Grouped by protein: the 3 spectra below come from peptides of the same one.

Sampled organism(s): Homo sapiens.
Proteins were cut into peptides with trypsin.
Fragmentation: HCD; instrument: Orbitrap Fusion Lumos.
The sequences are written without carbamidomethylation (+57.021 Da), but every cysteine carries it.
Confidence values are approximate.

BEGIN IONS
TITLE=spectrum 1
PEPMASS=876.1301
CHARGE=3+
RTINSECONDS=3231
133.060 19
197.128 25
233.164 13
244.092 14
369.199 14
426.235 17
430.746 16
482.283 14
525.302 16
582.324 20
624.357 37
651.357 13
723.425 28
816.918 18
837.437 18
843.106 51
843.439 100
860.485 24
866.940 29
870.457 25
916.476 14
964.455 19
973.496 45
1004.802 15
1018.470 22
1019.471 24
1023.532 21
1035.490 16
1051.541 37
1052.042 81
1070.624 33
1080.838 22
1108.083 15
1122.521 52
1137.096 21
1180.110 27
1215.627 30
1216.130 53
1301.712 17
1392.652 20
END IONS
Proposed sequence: VPASGLGVNVTSQDGSSPLHVAALHGR
Estimated confidence: 0.99
Fragment annotation: y3+ (369.20), y4+ (482.28), y6+ (624.36), y7+ (723.43), y8+ (860.49), y8++ (430.75), y10+ (1070.62), y13+ (1301.71), y13++ (651.36), y17++ (866.94), y18++ (916.48), y19++ (973.50), y21++ (1051.54), y22++ (1108.08), y24++ (1180.11), y25++ (1215.63), y26+++ (843.11), b2+ (197.13), b6+ (525.30), b7+ (582.32), precursor-NH3+++ (870.46), internal QD (244.09), internal PASGL (426.24), y26+++ isotope (843.44), y21++ isotope (1052.04), y25++ isotope (1216.13)

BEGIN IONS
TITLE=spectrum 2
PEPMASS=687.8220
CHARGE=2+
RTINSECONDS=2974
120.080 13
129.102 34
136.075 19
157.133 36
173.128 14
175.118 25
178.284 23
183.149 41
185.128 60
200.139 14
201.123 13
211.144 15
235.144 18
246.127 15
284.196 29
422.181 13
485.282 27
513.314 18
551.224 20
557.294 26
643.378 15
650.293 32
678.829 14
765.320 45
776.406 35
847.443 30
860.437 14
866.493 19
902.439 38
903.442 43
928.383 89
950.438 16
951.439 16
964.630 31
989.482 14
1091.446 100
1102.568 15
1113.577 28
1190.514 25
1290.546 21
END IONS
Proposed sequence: ALVYYDVESCR
Estimated confidence: 0.99
Fragment annotation: y1+ (175.12), y3+ (422.18), y4+ (551.22), y5+ (650.29), y6+ (765.32), y7+ (928.38), y8+ (1091.45), y9+ (1190.51), b2+ (185.13), b3+ (284.20), a2+ (157.13), Imm-Y (136.08)

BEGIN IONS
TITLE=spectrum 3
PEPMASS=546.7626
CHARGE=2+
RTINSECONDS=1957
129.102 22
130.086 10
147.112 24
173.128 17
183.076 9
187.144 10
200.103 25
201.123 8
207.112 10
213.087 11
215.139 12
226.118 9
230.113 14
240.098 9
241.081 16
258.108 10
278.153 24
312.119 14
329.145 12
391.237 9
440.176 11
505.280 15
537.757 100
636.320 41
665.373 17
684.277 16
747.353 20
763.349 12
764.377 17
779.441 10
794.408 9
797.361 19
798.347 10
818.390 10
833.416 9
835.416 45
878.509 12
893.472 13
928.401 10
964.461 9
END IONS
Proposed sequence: QEAQMNLMK
Estimated confidence: 0.99
Fragment annotation: y1+ (147.11), y2+ (278.15), y3+ (391.24), y4+ (505.28), y5+ (636.32), y6+ (764.38), y7+ (835.42), y8+ (964.46), b2+ (258.11), b3+ (329.15), y1-H2O+ (129.10), y1-NH3+ (130.09), y6-NH3+ (747.35), y7-NH3+ (818.39), b2-H2O+ (240.10), b2-NH3+ (241.08), b3-NH3+ (312.12), b4-NH3+ (440.18), b6-H2O+ (684.28), b7-H2O+ (797.36), b7-NH3+ (798.35), b8-H2O+ (928.40), a2+ (230.11), precursor-H2O++ (537.76), internal AQ (200.10)

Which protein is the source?
Ankyrin repeat domain-containing protein 27 (ANKRD27, Q96NW4).

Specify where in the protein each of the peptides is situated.
QEAQMNLMK (201-209), ALVYYDVESCR (547-557), VPASGLGVNVTSQDGSSPLHVAALHGR (730-756).

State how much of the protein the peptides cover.
They cover 47 of 1050 residues (4%).